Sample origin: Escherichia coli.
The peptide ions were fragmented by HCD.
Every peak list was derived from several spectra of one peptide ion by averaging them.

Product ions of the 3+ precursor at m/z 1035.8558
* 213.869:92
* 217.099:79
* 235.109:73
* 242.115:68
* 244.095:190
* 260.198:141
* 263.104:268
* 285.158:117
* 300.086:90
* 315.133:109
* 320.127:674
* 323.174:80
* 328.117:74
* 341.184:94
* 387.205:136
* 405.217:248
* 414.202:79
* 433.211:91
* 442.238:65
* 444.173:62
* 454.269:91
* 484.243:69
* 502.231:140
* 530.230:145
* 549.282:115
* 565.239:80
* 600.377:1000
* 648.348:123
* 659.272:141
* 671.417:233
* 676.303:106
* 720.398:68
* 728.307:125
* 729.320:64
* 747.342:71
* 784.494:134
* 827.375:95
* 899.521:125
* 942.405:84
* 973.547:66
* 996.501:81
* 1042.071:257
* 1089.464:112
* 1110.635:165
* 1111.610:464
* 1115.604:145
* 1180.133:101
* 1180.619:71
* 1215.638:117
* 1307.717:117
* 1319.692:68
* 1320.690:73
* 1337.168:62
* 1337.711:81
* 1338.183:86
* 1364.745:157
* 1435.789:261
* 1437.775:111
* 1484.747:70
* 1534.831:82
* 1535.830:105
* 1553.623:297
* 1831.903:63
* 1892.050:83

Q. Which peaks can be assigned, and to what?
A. 235.109 (a2); 242.115 (int PGS); 244.095 (int NE); 260.198 (y2); 263.104 (b2); 285.158 (int GLN); 315.133 (int NEA); 320.127 (b3); 328.117 (int PDD); 341.184 (int PGSV); 405.217 (a4); 414.202 (int GLNE); 433.211 (b4); 444.173 (int NEAE); 454.269 (int PGSVL); 530.230 (b5-17); 549.282 (int PGTVH[Carbamidomethyl]); 600.377 (y6); 648.348 (int PGTVH[Carbamidomethyl]V); 659.272 (b6-17); 671.417 (y7); 676.303 (b6); 729.320 (b7-18); 747.342 (b7); 784.494 (y8); 827.375 (b15-17^2+); 899.521 (y9); 1042.071 (y21^2+); 1111.610 (y11); 1115.604 (y22^2+); 1180.133 (y23^2+); 1180.619 (y23^2+ M+1); 1215.638 (y24^2+); 1307.717 (y13); 1337.168 (y26^2+); 1364.745 (y14); 1435.789 (y15); 1534.831 (y16); 1535.830 (y16 M+1)

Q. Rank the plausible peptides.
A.
1) FDGLNEAEFPGTVH[Carbamidomethyl]VAGPVPDDIAPGSVLK - confident

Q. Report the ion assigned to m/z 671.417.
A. The signal at m/z 671.417 corresponds to y7, namely the last 7 residues (APGSVLK), charge 1+.